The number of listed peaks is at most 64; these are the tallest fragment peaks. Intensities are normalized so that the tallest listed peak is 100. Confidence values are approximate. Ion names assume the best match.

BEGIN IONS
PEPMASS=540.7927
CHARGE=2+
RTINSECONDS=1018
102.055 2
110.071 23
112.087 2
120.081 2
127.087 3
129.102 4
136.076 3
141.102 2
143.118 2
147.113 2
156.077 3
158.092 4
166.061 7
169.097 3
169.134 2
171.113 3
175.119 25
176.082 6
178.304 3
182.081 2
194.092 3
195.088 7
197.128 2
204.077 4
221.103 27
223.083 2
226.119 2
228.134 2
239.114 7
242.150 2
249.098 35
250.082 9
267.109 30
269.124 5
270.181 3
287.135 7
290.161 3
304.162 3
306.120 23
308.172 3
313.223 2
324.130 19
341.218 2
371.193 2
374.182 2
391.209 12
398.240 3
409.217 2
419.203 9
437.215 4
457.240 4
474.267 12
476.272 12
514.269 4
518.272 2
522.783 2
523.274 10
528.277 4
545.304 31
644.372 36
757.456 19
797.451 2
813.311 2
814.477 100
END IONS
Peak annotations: 175.12 -> y1, 304.16 -> y2, 474.27 -> y4, 545.30 -> y5, 644.37 -> y6, 757.46 -> y7, 814.48 -> y8, 476.27 -> y9^2, 267.11 -> b2, 324.13 -> b3, 437.22 -> b4, 158.09 -> y1-17, 287.14 -> y2-17, 457.24 -> y4-17, 528.28 -> y5-17, 797.45 -> y8-17, 249.10 -> b2-18, 306.12 -> b3-18, 419.20 -> b4-18, 518.27 -> b5-18, 102.06 -> a1, 239.11 -> a2, 409.22 -> a4, 143.12 -> int. GL-28, 171.11 -> int. GL, 195.09 -> int. HG, 228.13 -> int. VAG, 242.15 -> int. AGI, 270.18 -> int. GLV, 308.17 -> int. HGL, 341.22 -> int. GLVA, 371.19 -> int. AGIE, 110.07 -> imm. H, 112.09 -> imm. R-17
Sequence: EHGLVAGIER (confidence 0.99)
Calculated monoisotopic mass: 1079.5724 Da | Matched intensity: 76% | Observed mass: 1079.571 Da | Termini: one end was not made by the enzyme

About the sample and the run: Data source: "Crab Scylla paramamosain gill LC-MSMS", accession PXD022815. Sample organism: Scylla paramamosain. Proteins were cut into peptides with trypsin. Peptides were fragmented with HCD and the spectra were recorded on Orbitrap Fusion Lumos.